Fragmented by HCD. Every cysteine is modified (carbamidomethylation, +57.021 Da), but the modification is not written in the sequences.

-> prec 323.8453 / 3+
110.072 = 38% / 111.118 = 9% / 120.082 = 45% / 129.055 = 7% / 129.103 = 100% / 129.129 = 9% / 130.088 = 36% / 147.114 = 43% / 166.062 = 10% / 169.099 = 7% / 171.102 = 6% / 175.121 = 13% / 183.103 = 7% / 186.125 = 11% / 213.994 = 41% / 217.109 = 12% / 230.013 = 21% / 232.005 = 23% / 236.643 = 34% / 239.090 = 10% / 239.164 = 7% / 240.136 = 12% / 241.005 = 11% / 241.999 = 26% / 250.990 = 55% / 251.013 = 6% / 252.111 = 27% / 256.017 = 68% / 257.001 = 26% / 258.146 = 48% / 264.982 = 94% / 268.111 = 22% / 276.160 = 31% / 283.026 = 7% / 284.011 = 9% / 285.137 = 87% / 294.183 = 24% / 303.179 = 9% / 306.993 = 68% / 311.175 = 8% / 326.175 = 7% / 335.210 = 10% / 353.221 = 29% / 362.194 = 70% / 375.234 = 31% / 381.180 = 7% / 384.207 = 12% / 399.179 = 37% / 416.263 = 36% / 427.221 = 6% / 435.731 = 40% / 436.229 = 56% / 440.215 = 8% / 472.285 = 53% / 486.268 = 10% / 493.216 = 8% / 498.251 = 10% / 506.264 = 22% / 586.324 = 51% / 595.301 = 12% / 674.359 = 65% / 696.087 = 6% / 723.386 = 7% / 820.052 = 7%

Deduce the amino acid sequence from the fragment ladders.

Precursor neutral mass is 968.514 Da (m/z 323.8453, charge state 3+).

In the y series, reading runs from the C-terminus and begins at water plus a proton (19.018):
y1 147.114: +128.096 = K
y2 276.160: +129.046 = E
y4 472.285: +196.125 = a gap that could be P + V
y5 586.324: +114.039 = N
y6 723.386: +137.062 = H
What is left from the last y ion to MH+: 246.14 = a gap that could be F + V

b-ion ladder, read starting at the N-terminus, from a single proton (1.007):
b ion 384.207: +383.200 = a gap, left open
b ion 498.251: +114.044 = N
b ion 595.301: +97.050 = P
From the last b ion up to MH+ less water: 356.21 = a gap, left open

From b 595.301, y 276.160 and the neutral mass: 99.07 = V

Together the steps give [246.14]HNPVEK, with each open stretch written as its mass.

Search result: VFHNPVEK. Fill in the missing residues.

Gap 246.14 -> VF (246.137)
The whole peptide comes to 968.508 Da, against 968.514 measured.

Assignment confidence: confident
Annotated peaks:
m/z 147.114: y_1
m/z 276.160: y_2
m/z 472.285: y_4
m/z 236.643: y_4++
m/z 586.324: y_5
m/z 723.386: y_6
m/z 362.194: y_6++
m/z 435.731: y_7++
m/z 384.207: b_3
m/z 498.251: b_4
m/z 595.301: b_5
m/z 129.103: y_1-H2O
m/z 130.088: y_1-NH3
m/z 258.146: y_2-H2O
m/z 427.221: y_7-NH3++
m/z 311.175: int(NPV)
m/z 326.175: int(PVE)
m/z 399.179: int(FHN)
m/z 440.215: int(NPVE)
m/z 110.072: immonium H
m/z 120.082: immonium F